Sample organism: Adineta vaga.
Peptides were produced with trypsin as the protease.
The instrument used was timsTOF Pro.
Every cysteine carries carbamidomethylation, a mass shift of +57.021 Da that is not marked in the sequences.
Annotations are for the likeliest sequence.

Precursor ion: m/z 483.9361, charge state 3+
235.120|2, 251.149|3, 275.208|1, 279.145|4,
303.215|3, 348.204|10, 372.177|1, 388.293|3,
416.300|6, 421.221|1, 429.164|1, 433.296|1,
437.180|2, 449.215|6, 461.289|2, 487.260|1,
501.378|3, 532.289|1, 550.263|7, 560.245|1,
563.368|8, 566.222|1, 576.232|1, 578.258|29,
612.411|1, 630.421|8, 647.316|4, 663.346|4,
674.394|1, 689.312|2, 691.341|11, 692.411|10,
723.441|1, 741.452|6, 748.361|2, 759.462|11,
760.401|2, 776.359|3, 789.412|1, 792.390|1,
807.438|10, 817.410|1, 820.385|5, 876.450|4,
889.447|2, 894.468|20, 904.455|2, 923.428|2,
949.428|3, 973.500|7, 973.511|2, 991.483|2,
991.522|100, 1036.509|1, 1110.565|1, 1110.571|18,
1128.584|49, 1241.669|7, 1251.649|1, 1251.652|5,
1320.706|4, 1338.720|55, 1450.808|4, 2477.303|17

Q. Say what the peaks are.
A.
y2	275.208
y3	388.293
a3	421.221
b3	449.215
y4	501.378
a4	550.263
b4-H2O	560.245
b4	578.258
y5-H2O	612.411
y5	630.421
a5	663.346
b5	691.341
y6-H2O	741.452
y6	759.462
a6	792.390
b6	820.385
b7	949.428

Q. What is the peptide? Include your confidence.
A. RYEEIEEIIKK
ID confidence: almost certain, 99%
Could also be: none
Apparently also in the isolation window: IPIHPSDEFLKR (3+), giving y2 303.215, y3 416.300, b4 461.289, y4 563.368, y5 692.411, b7 760.401, y6 807.438, b8 889.447, y7 894.468, y8 991.522, b9 1036.509, y9 1128.584, y10 1241.669, y11 1338.720